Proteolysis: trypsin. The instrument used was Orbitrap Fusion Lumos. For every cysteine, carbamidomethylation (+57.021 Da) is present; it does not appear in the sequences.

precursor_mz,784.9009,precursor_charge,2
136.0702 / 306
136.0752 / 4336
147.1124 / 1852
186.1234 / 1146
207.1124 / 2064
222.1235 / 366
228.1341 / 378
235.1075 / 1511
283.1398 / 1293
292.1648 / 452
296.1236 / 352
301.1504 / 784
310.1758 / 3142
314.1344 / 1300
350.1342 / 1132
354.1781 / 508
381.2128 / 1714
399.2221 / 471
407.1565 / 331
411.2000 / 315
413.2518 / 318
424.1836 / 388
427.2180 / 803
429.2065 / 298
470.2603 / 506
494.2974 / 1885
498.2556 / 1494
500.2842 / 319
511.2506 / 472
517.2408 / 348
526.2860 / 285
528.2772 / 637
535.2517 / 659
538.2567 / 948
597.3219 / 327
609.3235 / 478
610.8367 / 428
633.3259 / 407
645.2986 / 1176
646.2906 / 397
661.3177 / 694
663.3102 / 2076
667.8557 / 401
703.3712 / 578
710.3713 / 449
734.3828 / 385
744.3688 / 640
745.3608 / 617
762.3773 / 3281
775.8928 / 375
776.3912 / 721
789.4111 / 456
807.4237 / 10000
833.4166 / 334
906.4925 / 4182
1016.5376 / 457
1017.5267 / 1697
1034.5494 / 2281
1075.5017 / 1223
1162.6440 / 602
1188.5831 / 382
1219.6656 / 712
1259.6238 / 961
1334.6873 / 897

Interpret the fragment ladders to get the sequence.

A precursor at m/z 784.9009 with charge 2+ means a neutral mass of 1567.787 Da.

y-ion series, C-terminus onward, starting at 19.018 (water plus a proton):
y1 147.1124: +128.0946 = K
y2 310.1758: +163.0634 = Y
y3 381.2128: +71.0370 = A
y4 494.2974: +113.0846 = L/I
y5 609.3235: +115.0261 = D
y6 710.3713: +101.0478 = T
y7 807.4237: +97.0524 = P
y8 906.4925: +99.0688 = V
y9 1034.5494: +128.0569 = Q
y10 1162.6440: +128.0946 = K
y11 1219.6656: +57.0216 = G
y12 1334.6873: +115.0217 = D
Subtracting the last y ion from MH+: 234.11 = perhaps A + Y, or F + S, or H + P (order unknown)

Take a proton (1.007) as the start and read the b series from the N-terminus:
b2 235.1075: +234.1002 = perhaps A + Y, or F + S, or H + P (order unknown)
b3 350.1342: +115.0267 = D
b4 407.1565: +57.0223 = G
b5 535.2517: +128.0952 = K
b6 663.3102: +128.0585 = Q
b7 762.3773: +99.0671 = V
b 1075.5017: +313.1244 = a stretch that the mass alone does not identify
b 1188.5831: +113.0814 = L/I
b 1259.6238: +71.0407 = A
Gap from the last b ion to MH+ - H2O: 291.16 = perhaps K + Y (order unknown)

These singly charged ions give only part of the sequence: <234.1002>DGKQVPTDLAYK. Mass does not tell L from I, so L stands for either.

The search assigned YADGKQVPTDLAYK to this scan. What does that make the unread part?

234.1002 Da is YA, whose residues add up to 234.100.
Whole peptide: calculated 1567.788 Da, measured 1567.787.

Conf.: near certain, 99%
Annotated peaks: y7+ = 807.4237, immonium Y = 136.0752, y8+ = 906.4925, b7+ = 762.3773, y2+ = 310.1758, y9+ = 1034.5494, b6+ = 663.3102, a2+ = 207.1124, y4+ = 494.2974, y1+ = 147.1124, y3+ = 381.2128, y9-NH3+ = 1017.5267, b2+ = 235.1075, internal PTDLA = 498.2556, internal PTD = 314.1344, b10+ = 1075.5017, b6-H2O+ = 645.2986, internal GK = 186.1234, b3+ = 350.1342, b12+ = 1259.6238, b10++ = 538.2567, y12+ = 1334.6873, internal PTDL = 427.2180, internal DGK = 301.1504, precursor-NH3++ = 776.3912, y11+ = 1219.6656, internal PTDLAY = 661.3177, b5+ = 535.2517, b7-H2O+ = 744.3688, y10+ = 1162.6440, y13++ = 703.3712, y5+ = 609.3235, y9-H2O+ = 1016.5376, y7-H2O+ = 789.4111, y2-H2O+ = 292.1648, y6+ = 710.3713, y12++ = 667.8557, a7+ = 734.3828, b11+ = 1188.5831, internal QV = 228.1341, precursor-H2O++ = 775.8928, internal PTD-H2O = 296.1236, b5-H2O+ = 517.2408, b4+ = 407.1565, internal GKQV = 413.2518, internal DGKQ = 429.2065